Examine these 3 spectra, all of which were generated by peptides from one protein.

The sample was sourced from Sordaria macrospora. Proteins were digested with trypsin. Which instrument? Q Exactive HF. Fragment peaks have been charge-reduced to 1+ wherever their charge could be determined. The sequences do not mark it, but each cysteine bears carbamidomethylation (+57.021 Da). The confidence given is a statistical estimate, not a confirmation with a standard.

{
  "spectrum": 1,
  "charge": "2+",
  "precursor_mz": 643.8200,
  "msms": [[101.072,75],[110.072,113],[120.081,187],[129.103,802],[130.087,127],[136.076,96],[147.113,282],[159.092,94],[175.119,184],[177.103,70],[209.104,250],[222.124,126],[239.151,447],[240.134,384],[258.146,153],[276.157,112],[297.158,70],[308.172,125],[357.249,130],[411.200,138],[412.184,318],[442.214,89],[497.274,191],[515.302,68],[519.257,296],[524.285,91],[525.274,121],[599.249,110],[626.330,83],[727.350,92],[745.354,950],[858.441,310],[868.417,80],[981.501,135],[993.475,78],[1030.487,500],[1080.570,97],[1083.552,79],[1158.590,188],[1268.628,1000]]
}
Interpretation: QKGDLPEGWEK (prob. 99%)
Peak annotations:
147.113 → y1
276.157 → y2
519.257 → y4
745.354 → y6
858.441 → y7
1030.487 → y9
1158.590 → y10
129.103 → y1-H2O
130.087 → y1-NH3
258.146 → y2-H2O
727.350 → y6-H2O
239.151 → b2-H2O
240.134 → b2-NH3
297.158 → b3-NH3
411.200 → b4-H2O
412.184 → b4-NH3
524.285 → b5-H2O
525.274 → b5-NH3
993.475 → b9-H2O
101.072 → a1
599.249 → int PEGWE
159.092 → W immonium

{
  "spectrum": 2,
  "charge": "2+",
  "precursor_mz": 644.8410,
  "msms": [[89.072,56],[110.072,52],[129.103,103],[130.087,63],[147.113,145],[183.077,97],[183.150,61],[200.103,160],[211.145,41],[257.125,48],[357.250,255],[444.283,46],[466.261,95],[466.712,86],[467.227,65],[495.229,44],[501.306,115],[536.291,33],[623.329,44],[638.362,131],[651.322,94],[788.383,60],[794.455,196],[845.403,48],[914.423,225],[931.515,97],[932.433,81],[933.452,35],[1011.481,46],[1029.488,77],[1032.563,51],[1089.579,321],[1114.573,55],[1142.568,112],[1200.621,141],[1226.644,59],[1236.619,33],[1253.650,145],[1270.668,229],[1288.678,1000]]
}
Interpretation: AQGTHGVHGSPLK (prob. 99%)
Peak annotations:
147.113 → y1
357.250 → y3
444.283 → y4
501.306 → y5
638.362 → y6
794.455 → y8
931.515 → y9
466.261 → y9 2+
1032.563 → y10
1089.579 → y11
200.103 → b2
257.125 → b3
495.229 → b5
651.322 → b7
788.383 → b8
845.403 → b9
932.433 → b10
1029.488 → b11
1142.568 → b12
129.103 → y1-H2O
130.087 → y1-NH3
536.291 → y11-H2O 2+
1200.621 → y12-NH3
183.077 → b2-NH3
914.423 → b10-H2O
1011.481 → b11-H2O
623.329 → a7
1114.573 → a12
1288.678 → p
183.150 → int PL-CO
211.145 → int PL
110.072 → H immonium

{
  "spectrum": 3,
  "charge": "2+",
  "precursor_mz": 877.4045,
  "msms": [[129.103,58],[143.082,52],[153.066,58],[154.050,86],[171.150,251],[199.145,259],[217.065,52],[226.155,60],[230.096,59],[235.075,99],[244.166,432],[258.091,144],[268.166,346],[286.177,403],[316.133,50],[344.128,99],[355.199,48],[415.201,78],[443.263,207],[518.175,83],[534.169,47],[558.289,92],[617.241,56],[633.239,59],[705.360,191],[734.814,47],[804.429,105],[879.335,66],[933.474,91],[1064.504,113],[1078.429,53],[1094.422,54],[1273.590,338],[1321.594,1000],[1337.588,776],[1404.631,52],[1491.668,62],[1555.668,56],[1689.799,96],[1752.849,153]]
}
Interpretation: VVSM(+15.99)PCMEVFDAQPK (prob. 95%)
Peak annotations:
244.166 → y2
443.263 → y4
558.289 → y5
705.360 → y6
804.429 → y7
933.474 → y8
1064.504 → y9
1321.594 → y11
734.814 → y12 2+
1555.668 → y13
199.145 → b2
286.177 → b3
129.103 → y1-H2O
226.155 → y2-H2O
355.199 → y3-NH3
1404.631 → y12-CH4SO
1491.668 → y13-CH4SO
268.166 → b3-H2O
415.201 → b4-H2O
171.150 → a2
217.065 → int SM(+15.99)-H2O
230.096 → int PC-CO
235.075 → int SM(+15.99)
258.091 → int PC
518.175 → int PCME
617.241 → int PCMEV

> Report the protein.
Transketolase (SMACR_04018, A0A8S8ZPE7).

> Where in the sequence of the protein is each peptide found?
AQGTHGVHGSPLK (258-270), QKGDLPEGWEK (335-345), VVSMPCMEVFDAQPK (586-600).

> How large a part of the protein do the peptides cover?
39 of the 686 residues, or 6%.